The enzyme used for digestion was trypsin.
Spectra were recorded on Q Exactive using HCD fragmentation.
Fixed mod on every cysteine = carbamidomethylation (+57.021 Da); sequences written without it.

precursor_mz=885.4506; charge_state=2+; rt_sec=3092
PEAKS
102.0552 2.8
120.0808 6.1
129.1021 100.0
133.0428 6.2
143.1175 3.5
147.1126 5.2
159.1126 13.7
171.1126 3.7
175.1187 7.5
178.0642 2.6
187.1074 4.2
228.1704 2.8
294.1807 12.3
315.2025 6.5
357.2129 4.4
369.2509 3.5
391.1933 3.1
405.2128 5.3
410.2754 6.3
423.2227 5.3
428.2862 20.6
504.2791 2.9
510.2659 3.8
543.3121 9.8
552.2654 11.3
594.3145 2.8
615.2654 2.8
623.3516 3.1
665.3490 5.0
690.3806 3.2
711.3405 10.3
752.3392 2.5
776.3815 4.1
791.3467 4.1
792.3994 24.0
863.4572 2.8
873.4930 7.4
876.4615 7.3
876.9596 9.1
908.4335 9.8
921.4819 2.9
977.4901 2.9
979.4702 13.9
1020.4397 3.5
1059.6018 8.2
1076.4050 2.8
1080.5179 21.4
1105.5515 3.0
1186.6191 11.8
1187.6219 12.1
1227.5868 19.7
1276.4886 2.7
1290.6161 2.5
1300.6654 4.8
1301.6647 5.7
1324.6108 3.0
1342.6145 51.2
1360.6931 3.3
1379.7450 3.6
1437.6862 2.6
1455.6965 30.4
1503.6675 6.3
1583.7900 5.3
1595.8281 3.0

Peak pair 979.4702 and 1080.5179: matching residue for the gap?
The residue matching the gap of 101.0477 is threonine (T), residue mass 101.0477.

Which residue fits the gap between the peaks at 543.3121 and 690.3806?
Taking the difference yields 147.0685, in agreement with phenylalanine (F), residue mass 147.0684.

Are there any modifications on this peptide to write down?
No, nothing to report.

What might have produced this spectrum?
SVKIDFTADQIEEFK (99%)

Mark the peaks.
147.11 (y1+), 294.18 (y2+), 423.22 (y3+), 552.27 (y4+), 665.35 (y5+), 908.43 (y7+), 979.47 (y8+), 1080.52 (y9+), 1227.59 (y10+), 1342.61 (y11+), 1455.70 (y12+), 1583.79 (y13+), 792.40 (y13++), 187.11 (b2+), 315.20 (b3+), 428.29 (b4+), 543.31 (b5+), 690.38 (b6+), 977.49 (b9+), 1105.55 (b10+), 129.10 (y1-H2O+), 405.21 (y3-H2O+), 776.38 (y6-NH3+), 1324.61 (y11-H2O+), 1437.69 (y12-H2O+), 410.28 (b4-H2O+), 159.11 (a2+), 228.17 (int(VK)), 357.21 (int(KID)), 504.28 (int(KIDF)), 102.06 (imm. E), 120.08 (imm. F)

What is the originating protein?
Myosin light chain 4 (MYL4, P12829), residues 43 to 57.

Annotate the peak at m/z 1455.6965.
The ion observed at m/z 1455.6965 is y12+. It represents the last 12 residues (IDFTADQIEEFK), charge 1+.